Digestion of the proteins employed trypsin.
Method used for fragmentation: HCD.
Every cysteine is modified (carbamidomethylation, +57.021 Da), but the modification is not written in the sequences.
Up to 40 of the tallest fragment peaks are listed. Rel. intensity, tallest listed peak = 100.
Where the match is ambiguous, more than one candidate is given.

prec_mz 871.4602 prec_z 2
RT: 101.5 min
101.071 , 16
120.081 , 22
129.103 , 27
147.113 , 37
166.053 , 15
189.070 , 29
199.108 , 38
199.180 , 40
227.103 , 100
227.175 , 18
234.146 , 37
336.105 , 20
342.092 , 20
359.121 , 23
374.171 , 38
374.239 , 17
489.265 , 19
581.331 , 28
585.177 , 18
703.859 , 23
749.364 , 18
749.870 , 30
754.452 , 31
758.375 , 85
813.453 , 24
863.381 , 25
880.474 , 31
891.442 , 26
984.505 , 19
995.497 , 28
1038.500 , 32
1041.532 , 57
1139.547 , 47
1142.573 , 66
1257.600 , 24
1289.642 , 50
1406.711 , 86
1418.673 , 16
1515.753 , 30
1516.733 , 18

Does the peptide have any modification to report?
Modifications to report: none.

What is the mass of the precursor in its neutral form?
Neutral mass = 2 × (m/z − 1.00728) = 1740.906 Da.

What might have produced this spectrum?
ILPEFTGNGPNLDNLK
Estimated confidence: secure

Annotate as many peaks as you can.
227.103 → int(PE)
758.375 → y14++
1142.573 → y11
1041.532 → y10
1289.642 → y12
199.180 → a2
199.108 → int(PE-CO)
374.171 → int(PEF)
147.113 → y1
1515.753 → y14
749.870 → y14-NH3++
129.103 → y1-H2O
813.453 → y7
120.081 → immonium F
489.265 → y4
984.505 → y9
227.175 → b2
749.364 → y14-H2O++
374.239 → y3
1418.673 → y13

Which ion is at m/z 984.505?
At m/z 984.505 the ion is y9, which denotes the last 9 residues (NGPNLDNLK), charge 1+.

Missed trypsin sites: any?
No missed sites.

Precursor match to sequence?
Theoretical m/z = 871.4596, thus error = +0.7 ppm.

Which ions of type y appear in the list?
y1, y3, y4, y7, y9, y10, y11, y12, y13 and y14.